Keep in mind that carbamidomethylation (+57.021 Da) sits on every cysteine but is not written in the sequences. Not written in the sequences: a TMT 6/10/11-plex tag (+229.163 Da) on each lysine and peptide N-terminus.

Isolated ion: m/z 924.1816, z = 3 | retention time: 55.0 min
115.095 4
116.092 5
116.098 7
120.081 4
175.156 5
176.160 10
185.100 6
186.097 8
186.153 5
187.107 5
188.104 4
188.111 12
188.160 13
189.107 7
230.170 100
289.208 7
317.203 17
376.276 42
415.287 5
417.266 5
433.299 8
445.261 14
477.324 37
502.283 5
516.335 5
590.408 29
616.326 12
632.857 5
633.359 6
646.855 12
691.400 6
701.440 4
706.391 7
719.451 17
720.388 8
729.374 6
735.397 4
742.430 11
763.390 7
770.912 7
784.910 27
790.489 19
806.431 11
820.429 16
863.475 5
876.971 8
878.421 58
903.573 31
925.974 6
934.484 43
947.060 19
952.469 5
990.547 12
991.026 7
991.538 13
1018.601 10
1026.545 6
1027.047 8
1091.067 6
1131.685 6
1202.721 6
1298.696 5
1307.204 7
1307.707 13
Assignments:
376.276,y1
477.324,y2
590.408,y3
719.451,y4
790.489,y5
903.573,y6
1018.601,y7
1131.685,y8
1202.721,y9
947.060,y13²⁺
317.203,b1
445.261,b2
502.283,b3
616.326,b4
763.390,b5
878.421,b6
646.855,b8²⁺
720.388,b9²⁺
784.910,b10²⁺
820.429,b11²⁺
876.971,b12²⁺
934.484,b13²⁺
991.026,b14²⁺
1026.545,b15²⁺
1091.067,b16²⁺
701.440,y4-H2O
925.974,b13-NH3²⁺
289.208,a1
417.266,a2
735.397,a5
415.287,internal GK
691.400,internal GKFE
120.081,F immonium
230.170,tag ion
1027.047,b15²⁺ iso1
Matches:
1. SQGNFDGKFEALDLAELTK (very high)
Monoisotopic mass: 2769.5157 Da
Intensity explained: 74%
Bonds covered: 17 of 18
Protein match: FUN14 domain-containing protein 2 (Fundc2, Q9D6K8)
Position in protein: 5-23
Observed mass: 2769.523 Da

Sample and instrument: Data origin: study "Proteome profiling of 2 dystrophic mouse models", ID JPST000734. Species of origin: Mus musculus. Digestion enzyme: trypsin. MS/MS on Q Exactive, fragmentation by HCD.